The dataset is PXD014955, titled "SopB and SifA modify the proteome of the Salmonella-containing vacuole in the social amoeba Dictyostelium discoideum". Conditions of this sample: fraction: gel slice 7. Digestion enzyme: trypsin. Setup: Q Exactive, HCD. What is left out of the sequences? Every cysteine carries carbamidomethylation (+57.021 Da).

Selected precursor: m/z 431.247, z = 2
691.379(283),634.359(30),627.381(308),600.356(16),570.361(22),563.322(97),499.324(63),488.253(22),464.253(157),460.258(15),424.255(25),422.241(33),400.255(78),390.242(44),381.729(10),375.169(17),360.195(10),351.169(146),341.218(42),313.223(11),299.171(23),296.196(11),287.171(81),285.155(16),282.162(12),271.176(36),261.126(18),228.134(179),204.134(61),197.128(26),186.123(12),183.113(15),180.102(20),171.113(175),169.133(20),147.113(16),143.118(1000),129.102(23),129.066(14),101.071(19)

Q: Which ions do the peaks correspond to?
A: 147.113 = y1 | 204.134 = y2 | 351.169 = y3 | 464.253 = y4 | 563.322 = y5 | 282.162 = y5(2+) | 634.359 = y6 | 691.379 = y7 | 171.113 = b2 | 228.134 = b3 | 299.171 = b4 | 129.102 = y1-H2O | 186.123 = y2-H2O | 287.171 = y3-CH4SO | 400.255 = y4-CH4SO | 499.324 = y5-CH4SO | 570.361 = y6-CH4SO | 627.381 = y7-CH4SO | 143.118 = a2 | 271.176 = a4 | 422.241 = parent-H2O(2+) | 101.071 = int GA-CO | 129.066 = int GA | 261.126 = int LM[Oxidation] | 341.218 = int IGAV | 360.195 = int VLM[Oxidation]

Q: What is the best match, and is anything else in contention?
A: GIGAVLM[Oxidation]GK
ID confidence: 99%

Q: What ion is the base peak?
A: At m/z 143.118: a2, corresponding to the first 2 residues (GI), charge 1+, minus CO.

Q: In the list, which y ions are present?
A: y1, y2, y3, y4, y5, y6 and y7.

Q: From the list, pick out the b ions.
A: b2, b3 and b4.